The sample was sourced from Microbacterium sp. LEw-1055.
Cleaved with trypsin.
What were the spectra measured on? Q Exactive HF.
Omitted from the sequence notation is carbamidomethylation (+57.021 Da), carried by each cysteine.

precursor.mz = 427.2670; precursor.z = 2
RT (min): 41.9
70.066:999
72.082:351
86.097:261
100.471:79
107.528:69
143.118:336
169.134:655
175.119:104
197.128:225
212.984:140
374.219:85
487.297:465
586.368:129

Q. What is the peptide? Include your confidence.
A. AVPVLQAR
Assignment confidence: very high, 99%

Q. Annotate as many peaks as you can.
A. 175.119 [y1 +R]; 374.219 [y3 +QA]; 487.297 [y4 +L]; 586.368 [y5 +V]; 143.118 [a2]; 169.134 [VP-CO internal]; 197.128 [VP internal]; 70.066 [Imm-P]; 72.082 [Imm-V]; 86.097 [Imm-L/I]